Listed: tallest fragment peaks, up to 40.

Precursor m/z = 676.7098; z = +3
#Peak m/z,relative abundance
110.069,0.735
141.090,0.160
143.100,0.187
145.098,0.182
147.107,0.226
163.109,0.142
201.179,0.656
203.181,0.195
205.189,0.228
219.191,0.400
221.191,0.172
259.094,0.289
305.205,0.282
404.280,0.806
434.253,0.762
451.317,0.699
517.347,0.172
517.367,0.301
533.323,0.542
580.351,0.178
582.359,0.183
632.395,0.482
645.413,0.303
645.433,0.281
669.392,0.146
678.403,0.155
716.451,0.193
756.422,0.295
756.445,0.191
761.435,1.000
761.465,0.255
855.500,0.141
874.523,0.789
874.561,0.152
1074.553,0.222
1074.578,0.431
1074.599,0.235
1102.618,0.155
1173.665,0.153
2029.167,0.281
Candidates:
  (itraq8)-VLQAQDDVVSSMK(itraq8) 99%
Share of listed intensity explained: 27%
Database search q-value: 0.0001
Precursor neutral mass: 2027.108 Da
Order not shown by the fragments: Q5-D7
Annotated peaks: 404.280 [b1] | 451.317 [y1] | 517.367 [b2] | 582.359 [y2] | 645.433 [b3] | 669.392 [y3] | 716.451 [b4] | 756.422 [y4] | 855.500 [y5] | 1074.578 [b7] | 1173.665 [b8]
Further peaks fit a co-eluting peptide: (itraq8)-EVVELPMLHPEK(itraq8), 3+, precursor 677.05. Ions: 533.323 [b2] | 632.395 [b3] | 761.435 [b4] | 874.523 [b5] | 1102.618 [b7]

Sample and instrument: The sample analysed here came from Arachis hypogaea. Recorded for this sample: run type: fraction series; material: shell; extract: high-pH reversed-phase peptide fraction; itraq channels: mixed treatment conditions. Enzyme: trypsin. Analysis was carried out on TripleTOF 5600.